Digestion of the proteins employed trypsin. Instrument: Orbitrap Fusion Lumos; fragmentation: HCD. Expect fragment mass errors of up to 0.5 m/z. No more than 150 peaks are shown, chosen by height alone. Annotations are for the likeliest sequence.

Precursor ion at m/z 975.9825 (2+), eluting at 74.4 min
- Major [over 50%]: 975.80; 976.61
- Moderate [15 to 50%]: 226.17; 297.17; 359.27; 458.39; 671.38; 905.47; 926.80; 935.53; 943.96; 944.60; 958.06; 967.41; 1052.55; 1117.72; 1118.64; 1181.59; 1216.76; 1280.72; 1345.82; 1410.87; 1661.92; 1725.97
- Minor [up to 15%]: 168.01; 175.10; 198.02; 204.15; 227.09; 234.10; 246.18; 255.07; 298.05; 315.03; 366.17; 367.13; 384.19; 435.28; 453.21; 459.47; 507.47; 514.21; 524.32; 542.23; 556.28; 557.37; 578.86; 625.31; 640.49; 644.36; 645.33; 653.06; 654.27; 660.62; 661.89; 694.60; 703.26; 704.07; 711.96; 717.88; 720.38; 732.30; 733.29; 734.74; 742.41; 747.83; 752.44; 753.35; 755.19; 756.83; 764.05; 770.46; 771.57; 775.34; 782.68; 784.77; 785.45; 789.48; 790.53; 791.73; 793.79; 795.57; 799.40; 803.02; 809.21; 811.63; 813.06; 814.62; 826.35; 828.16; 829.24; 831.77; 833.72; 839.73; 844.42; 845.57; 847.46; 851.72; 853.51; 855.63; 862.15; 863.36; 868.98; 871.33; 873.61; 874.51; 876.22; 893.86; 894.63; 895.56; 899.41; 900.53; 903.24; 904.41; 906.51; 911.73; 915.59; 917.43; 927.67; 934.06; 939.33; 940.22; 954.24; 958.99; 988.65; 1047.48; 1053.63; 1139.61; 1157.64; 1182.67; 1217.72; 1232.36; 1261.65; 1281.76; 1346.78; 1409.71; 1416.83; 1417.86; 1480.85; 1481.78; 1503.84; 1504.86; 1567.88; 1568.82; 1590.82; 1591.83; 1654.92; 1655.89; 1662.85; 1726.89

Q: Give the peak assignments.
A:
175.10 y1
226.17 b2
246.18 y2
297.17 b3
359.27 y3
366.17 b4-H2O
384.19 b4
453.21 b5-H2O
458.39 y4
459.47 y4 isotope
524.32 b6-H2O
542.23 b6
557.37 y5
671.38 b7
720.38 y6
742.41 a8
752.44 b8-H2O
770.46 b8
771.57 b8 isotope
828.16 y15^2+
899.41 b9
905.47 y8
906.51 y8 isotope
1052.55 y9
1053.63 y9 isotope
1181.59 y10
1182.67 y10 isotope
1280.72 y11
1281.76 y11 isotope
1409.71 y12
1480.85 y13
1481.78 y13 isotope
1567.88 y14
1568.82 y14 isotope
1654.92 y15
1655.89 y15 isotope
1725.97 y16
1726.89 y16 isotope

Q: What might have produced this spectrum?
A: PQASSAEVEM(+15.99)NAYVVLAR
Estimated probability: 99%

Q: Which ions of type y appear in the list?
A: y1, y2, y3, y4, y5, y6, y8, y9, y10, y11, y12, y13, y14, y15 and y16.

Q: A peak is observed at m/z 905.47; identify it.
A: You are looking at y8 at m/z 905.47, which corresponds to the last 8 residues (NAYVVLAR), charge 1+.